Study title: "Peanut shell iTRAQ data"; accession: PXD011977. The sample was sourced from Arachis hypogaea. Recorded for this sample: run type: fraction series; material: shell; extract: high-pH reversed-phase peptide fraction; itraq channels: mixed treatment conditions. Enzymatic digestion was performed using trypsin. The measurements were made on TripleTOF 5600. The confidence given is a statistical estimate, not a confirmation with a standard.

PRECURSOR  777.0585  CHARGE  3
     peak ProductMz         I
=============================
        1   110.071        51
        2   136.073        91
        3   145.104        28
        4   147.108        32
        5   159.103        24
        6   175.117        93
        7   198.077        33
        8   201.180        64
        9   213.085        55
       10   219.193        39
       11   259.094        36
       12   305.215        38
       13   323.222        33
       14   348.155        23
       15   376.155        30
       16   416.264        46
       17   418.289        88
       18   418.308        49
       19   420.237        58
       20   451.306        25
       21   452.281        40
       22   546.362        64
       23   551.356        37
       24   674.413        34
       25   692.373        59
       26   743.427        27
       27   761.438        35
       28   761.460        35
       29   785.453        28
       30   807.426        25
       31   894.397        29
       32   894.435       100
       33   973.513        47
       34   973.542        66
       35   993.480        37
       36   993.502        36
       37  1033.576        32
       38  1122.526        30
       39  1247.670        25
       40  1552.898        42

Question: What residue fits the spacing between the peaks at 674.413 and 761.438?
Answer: The residue mass of serine (S) is 87.032, which matches the gap of 87.025.

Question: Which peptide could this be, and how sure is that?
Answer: [iTRAQ8plex]-IQQSPDYAEVSDFEAGLR [firm, 99%]

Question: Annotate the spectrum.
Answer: 136.07 is immonium Y; 175.12 is y1; 213.09 is internal-PD; 305.22 is whole tag; 348.16 is internal-FEA; 416.26 is y4; 418.29 is b1; 546.36 is b2; 674.41 is b3; 692.37 is y6; 743.43 is b4-H2O; 761.44 is b4; 894.44 is y8; 973.51 is b6; 993.50 is y9; 1122.53 is y10

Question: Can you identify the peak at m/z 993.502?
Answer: The identity of the m/z 993.502 peak is y9: the last 9 residues (VSDFEAGLR), charge 1+.

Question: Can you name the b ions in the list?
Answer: b1, b2, b3, b4 and b6.

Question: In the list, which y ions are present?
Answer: y1, y4, y6, y8, y9 and y10.